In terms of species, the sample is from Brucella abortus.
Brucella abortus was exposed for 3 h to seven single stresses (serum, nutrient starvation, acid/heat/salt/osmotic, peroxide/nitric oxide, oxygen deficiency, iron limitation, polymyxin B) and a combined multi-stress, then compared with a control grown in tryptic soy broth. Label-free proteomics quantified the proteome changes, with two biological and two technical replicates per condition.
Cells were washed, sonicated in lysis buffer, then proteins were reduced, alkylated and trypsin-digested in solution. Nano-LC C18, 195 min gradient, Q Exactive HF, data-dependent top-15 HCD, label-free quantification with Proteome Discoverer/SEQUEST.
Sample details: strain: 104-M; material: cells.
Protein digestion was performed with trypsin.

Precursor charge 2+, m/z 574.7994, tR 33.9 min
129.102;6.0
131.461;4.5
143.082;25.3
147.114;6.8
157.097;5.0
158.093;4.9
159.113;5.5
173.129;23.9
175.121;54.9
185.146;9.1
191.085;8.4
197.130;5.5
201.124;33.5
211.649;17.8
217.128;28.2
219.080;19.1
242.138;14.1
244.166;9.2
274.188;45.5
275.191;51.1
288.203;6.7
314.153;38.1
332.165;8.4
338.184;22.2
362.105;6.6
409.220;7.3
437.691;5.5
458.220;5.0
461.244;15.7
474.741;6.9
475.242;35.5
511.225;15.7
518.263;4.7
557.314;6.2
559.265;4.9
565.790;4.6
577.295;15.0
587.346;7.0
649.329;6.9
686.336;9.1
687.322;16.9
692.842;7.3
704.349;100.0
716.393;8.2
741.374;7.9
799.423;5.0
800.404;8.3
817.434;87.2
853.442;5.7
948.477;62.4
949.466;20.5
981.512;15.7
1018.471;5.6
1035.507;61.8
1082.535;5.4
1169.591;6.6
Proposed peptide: LSMLQTHYR - high
Molecular formula: C50H81N15O14S; Error: +3.0 ppm; Explained intensity: 61%; Cleavages seen: 7 of 8; Taxon: Brucella abortus; Observed mass: 1147.584 Da
Fragment matches: 704.349 [y(5)]; 817.434 [y(6)]; 948.477 [y(7)]; 1035.507 [y(8)]; 175.121 [y(1)]; 314.153 [b(3)-H2O]; 475.242 [y(3)]; 201.124 [b(2)]; 173.129 [a(2)]; 338.184 [y(2)]; 219.080 [internal SM]; 687.322 [y(5)-NH3]; 686.336 [y(5)-H2O]; 332.165 [b(3)]; 191.085 [internal SM-CO]; 800.404 [y(6)-NH3]; 409.220 [y(6)++]; 474.741 [y(7)++]; 458.220 [y(3)-NH3]; 799.423 [y(6)-H2O]; 158.093 [y(1)-NH3]; 559.265 [y(4)-NH3]; 518.263 [y(8)++]; 565.790 [prec-H2O++]